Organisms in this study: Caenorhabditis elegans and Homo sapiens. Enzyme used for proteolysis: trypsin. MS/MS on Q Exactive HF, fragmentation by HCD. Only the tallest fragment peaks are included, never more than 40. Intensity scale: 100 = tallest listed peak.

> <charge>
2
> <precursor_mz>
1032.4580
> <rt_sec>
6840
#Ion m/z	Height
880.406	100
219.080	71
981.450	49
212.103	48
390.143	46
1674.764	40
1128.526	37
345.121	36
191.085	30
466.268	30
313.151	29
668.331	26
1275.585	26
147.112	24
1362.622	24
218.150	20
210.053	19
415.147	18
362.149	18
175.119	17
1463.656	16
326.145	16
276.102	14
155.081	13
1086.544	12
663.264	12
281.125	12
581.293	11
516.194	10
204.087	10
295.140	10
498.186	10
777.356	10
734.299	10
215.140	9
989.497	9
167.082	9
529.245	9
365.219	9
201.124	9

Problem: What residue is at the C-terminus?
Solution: That is lysine (K).

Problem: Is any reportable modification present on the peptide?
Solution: Yes, this peptide carries oxidation on M1.

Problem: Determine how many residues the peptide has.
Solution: Length: 19 residues.

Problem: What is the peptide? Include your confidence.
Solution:
  M[Oxidation]AGNPNTSFFTPDSDTFAK (0.99)

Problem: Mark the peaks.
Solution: y1 = 147.112; b2-CH4SO = 155.081; a2 = 191.085; y2-NH3 = 201.124; b3-CH4SO = 212.103; y2 = 218.150; b2 = 219.080; b3 = 276.102; internal PNT-H2O = 295.140; internal PNT = 313.151; b4-CH4SO = 326.145; a4 = 362.149; y3 = 365.219; b4 = 390.143; internal PDSD = 415.147; y4 = 466.268; internal PDSDT = 516.194; y5 = 581.293; internal PDSDTF = 663.264; y6 = 668.331; y8 = 880.406; y9 = 981.450; y10 = 1128.526; y11 = 1275.585; y12 = 1362.622; y13 = 1463.656; y15 = 1674.764

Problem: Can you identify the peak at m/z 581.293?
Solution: The ion observed at m/z 581.293 is y5. It represents the last 5 residues (DTFAK), charge 1+.

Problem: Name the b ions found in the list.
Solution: b2, b3 and b4.